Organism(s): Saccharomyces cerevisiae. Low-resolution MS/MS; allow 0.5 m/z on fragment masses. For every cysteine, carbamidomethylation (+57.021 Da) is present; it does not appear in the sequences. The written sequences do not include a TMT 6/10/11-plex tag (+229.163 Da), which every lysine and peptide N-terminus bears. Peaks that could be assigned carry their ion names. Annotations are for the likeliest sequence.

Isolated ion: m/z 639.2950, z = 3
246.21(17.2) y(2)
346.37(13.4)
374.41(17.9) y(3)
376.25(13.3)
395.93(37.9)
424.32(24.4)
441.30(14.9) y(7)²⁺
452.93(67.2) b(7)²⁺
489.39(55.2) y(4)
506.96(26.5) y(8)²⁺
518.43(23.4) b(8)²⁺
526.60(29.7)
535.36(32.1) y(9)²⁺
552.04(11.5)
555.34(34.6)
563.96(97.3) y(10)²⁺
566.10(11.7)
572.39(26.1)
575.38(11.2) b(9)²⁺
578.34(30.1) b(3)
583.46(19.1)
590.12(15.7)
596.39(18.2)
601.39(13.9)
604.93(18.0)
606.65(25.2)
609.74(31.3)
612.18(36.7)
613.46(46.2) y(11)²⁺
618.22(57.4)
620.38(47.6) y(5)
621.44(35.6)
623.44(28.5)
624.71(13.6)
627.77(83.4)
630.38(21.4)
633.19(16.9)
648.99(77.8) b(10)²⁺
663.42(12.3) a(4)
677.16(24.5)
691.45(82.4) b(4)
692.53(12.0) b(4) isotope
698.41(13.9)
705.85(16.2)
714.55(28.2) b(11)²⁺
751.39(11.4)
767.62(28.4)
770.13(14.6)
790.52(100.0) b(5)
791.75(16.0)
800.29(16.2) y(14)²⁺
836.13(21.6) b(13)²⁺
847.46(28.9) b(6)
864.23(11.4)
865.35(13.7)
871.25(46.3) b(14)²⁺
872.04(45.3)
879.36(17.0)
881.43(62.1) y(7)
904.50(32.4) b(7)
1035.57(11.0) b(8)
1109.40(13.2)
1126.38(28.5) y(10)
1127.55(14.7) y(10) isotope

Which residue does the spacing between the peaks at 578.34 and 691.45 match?
The step is 113.11; leucine or isoleucine (L/I) has residue mass 113.08 and matches it.

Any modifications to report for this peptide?
Yes, this peptide carries oxidation on M10.

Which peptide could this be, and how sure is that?
STCIVGGMNM(ox)MDQAR
Conf.: fairly confident
Not ruled out: STCIVGGM(ox)NMMDQAR - doubtful
Positional isomers that this scan does not fully resolve.